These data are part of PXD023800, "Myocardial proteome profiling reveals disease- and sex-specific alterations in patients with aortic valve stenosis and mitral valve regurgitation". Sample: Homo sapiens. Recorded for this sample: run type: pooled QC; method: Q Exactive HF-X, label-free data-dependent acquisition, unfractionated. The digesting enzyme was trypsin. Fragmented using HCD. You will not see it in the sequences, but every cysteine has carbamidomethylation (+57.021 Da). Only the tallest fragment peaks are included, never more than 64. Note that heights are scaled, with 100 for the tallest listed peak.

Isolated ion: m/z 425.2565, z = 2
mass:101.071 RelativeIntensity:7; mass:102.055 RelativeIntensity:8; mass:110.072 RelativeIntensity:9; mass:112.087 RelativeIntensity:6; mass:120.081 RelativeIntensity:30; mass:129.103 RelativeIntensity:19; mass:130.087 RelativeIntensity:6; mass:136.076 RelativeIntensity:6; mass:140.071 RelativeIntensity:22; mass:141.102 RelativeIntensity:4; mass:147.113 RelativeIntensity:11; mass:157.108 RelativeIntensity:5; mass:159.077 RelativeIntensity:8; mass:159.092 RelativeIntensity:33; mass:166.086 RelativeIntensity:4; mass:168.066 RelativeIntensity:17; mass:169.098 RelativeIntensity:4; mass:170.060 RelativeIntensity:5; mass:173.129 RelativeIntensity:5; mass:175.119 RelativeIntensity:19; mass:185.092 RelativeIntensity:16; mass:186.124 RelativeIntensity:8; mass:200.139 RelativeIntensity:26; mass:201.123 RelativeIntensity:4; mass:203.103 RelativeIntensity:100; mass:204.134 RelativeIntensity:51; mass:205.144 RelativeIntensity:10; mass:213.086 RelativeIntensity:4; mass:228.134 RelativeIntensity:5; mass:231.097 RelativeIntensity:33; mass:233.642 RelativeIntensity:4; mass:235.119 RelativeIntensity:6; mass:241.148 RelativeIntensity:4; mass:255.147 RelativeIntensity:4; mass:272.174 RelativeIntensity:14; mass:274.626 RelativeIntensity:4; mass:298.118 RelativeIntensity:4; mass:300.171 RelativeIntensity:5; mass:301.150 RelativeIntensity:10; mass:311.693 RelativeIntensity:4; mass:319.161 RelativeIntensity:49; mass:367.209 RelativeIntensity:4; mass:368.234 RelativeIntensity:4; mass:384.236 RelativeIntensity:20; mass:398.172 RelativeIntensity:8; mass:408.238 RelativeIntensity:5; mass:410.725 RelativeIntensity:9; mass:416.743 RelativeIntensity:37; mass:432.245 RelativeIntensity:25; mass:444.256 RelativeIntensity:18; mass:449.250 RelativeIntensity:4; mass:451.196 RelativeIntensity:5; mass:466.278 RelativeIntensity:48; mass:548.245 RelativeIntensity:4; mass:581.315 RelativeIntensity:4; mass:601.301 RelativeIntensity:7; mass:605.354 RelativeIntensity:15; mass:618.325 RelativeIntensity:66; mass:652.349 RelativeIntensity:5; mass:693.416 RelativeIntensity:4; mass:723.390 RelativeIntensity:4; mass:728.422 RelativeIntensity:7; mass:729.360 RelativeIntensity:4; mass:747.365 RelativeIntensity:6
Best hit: NIRPPPR - 99%
Calculated monoisotopic mass: 848.4981 Da | Error: +0.4 ppm | Matched intensity: 25% | Backbone bonds with an ion: 6 of 6 | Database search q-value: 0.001 | From protein: NADH dehydrogenase [ubiquinone] iron-sulfur protein 2, mitochondrial (NDUFS2, O75306) | Position in protein: 160-166 | Termini: one end was not made by the enzyme | Stretches of unproven order: none
Assigned peaks: 466.278 (y4) | 416.743 (precursor-NH3^2) | 200.139 (a2) | 384.236 (b3) | 175.119 (y1) | 605.354 (y5-NH3) | 272.174 (y2) | 112.087 (imm(R-NH3)) | 228.134 (b2) | 157.108 (y1-H2O) | 233.642 (y4^2) | 241.148 (b4^2) | 311.693 (y5^2) | 449.250 (y4-NH3) | 367.209 (b3-NH3) | 368.234 (y6^2) | 255.147 (y2-NH3)